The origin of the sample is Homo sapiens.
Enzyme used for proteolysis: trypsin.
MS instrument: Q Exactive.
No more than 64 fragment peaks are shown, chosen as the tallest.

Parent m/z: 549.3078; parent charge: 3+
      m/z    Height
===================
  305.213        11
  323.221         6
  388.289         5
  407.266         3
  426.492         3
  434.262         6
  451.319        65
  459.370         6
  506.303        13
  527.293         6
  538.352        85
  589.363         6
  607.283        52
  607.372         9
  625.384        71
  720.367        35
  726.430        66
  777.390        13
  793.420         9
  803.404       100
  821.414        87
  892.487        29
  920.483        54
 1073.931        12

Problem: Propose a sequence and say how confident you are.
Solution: TRYADITVTSSK(+304.21)
Reliability: firm, 99%

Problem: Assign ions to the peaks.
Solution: 305.21 = cleaved tag | 451.32 = y1+ | 538.35 = y2+ | 607.28 = b5+ | 607.37 = y3-H2O+ | 625.38 = y3+ | 720.37 = b6+ | 726.43 = y4+ | 793.42 = a7+ | 803.40 = b7-H2O+ | 821.41 = b7+ | 892.49 = a8+ | 920.48 = b8+

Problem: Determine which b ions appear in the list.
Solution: b5, b6, b7 and b8.

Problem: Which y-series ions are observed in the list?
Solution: y1, y2, y3 and y4.